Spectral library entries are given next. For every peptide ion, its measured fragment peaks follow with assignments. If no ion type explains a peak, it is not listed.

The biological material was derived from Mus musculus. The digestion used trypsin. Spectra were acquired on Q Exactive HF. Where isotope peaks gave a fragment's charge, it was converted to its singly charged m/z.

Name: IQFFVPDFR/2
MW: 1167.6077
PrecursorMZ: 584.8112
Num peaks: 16
175.119 8 y1
213.087 1 int(PD)
214.155 2 a2
225.124 10 b2-NH3
242.150 39 b2
267.149 3 int(FF-CO)
295.144 6 int(FF)
322.188 64 y2
389.219 5 b3
517.242 6 y4-NH3
534.268 29 y4
633.337 11 y5
780.405 28 y6
927.474 100 y7
1037.518 12 y8-H2O
1038.510 20 y8-NH3
Conf.: 99%

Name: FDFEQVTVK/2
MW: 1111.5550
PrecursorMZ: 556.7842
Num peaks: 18
147.113 42 y1
173.128 6 int(VT-CO)
183.112 13 int(VT-H2O)
201.123 5 int(VT)
228.133 5 int(QV)
235.107 99 a2
246.181 8 y2
263.102 79 b2
347.228 22 y3
405.177 7 int(FEQ)
410.170 11 b3
417.223 16 y7-NH3(2+)
446.297 11 y4
574.355 31 y5
703.397 65 y6
833.436 34 y7-NH3
850.466 100 y7
965.492 94 y8
Conf.: 99%

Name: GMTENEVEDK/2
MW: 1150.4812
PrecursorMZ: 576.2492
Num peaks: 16
147.113 24 y1
161.075 41 a2
189.070 25 b2
262.140 36 y2
290.118 7 b3
373.172 14 y3-H2O
391.182 17 y3
401.150 10 b4-H2O
473.211 10 y8-H2O(2+)
490.251 24 y4
619.295 11 y5
715.327 4 y6-H2O
733.337 59 y6
844.366 5 y7-H2O
862.378 32 y7
963.426 100 y8
Conf.: 99%

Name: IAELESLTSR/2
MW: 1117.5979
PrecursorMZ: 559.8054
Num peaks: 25
157.134 40 a2
173.128 1 int(SL-CO)
175.119 9 y1
185.128 58 b2
197.129 3 int(LT-H2O)
201.087 11 int(AE)
201.123 3 int(SL)
215.139 10 int(LT)
225.123 7 int(EL-H2O)
243.134 9 int(EL)
262.151 4 y2
314.170 54 b3
346.173 2 y3-NH3
363.198 18 y3
443.213 3 int(AELE)
476.282 15 y4
545.303 2 y5-H2O
563.315 66 y5
674.347 6 y6-H2O
692.357 90 y6
787.429 2 y7-H2O
805.440 82 y7
916.470 20 y8-H2O
934.484 100 y8
1005.520 74 y9
Conf.: 99%

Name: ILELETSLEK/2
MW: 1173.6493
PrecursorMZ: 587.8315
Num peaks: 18
147.113 4 y1
171.077 3 int(TS-H2O)
173.128 2 int(SL-CO)
189.087 6 int(TS)
199.180 68 a2
201.123 4 int(SL)
215.139 9 int(LE-CO)
225.124 3 int(LE-H2O)
227.175 25 b2
243.134 16 int(LE)
276.155 4 y2
356.217 10 b3
577.318 19 y5
706.362 5 y6
819.446 32 y7
930.476 8 y8-H2O
948.487 100 y8
1061.574 24 y9
Conf.: 99%